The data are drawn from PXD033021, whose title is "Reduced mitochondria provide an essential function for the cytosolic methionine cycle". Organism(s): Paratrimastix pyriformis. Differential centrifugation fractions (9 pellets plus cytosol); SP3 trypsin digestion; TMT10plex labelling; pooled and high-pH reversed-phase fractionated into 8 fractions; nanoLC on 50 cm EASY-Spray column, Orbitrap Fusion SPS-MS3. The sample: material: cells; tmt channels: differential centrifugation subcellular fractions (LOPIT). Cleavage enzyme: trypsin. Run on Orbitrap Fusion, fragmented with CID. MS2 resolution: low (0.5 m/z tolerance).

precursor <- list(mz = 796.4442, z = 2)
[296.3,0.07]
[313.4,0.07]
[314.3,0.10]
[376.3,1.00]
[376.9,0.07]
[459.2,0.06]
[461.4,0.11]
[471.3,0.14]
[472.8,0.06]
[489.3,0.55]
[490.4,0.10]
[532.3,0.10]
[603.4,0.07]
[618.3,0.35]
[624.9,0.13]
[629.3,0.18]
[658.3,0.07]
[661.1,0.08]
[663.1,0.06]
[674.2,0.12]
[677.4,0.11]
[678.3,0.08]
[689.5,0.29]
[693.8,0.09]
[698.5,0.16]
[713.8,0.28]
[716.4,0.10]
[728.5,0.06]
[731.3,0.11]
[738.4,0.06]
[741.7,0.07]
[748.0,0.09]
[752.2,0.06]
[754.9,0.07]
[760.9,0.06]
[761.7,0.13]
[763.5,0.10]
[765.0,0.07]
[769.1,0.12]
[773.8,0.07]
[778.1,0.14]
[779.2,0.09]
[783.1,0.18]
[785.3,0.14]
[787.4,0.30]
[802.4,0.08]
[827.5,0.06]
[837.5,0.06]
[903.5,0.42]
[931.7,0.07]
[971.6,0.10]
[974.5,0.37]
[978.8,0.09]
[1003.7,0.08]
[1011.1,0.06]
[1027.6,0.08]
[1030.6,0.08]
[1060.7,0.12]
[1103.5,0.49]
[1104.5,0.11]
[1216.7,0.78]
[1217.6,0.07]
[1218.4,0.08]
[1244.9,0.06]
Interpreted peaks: 376.3 is y1; 489.3 is y2; 618.3 is y3; 689.5 is y4; 802.4 is y5; 931.7 is y6; 1060.7 is y7; 314.3 is b3; 461.4 is b4; 532.3 is b5; 903.5 is b8; 974.5 is b9; 1103.5 is b10; 1216.7 is b11; 296.3 is b3-H2O; 787.4 is precursor-H2O^2; 490.4 is y2 isotope; 1104.5 is b10 isotope; 1217.6 is b11 isotope
Putative peptide: [+42.0106]-ASLFAEELAELK[+229.1629] - very strong, 99%
Elemental formula: C70[13C]4H119N14[15N]O23 | Error: +1.9 ppm | Share of listed intensity explained: 56% | Organism: Paratrimastix pyriformis | Neutral mass: 1590.874 Da | Order not fixed by the main ion series: A1-L3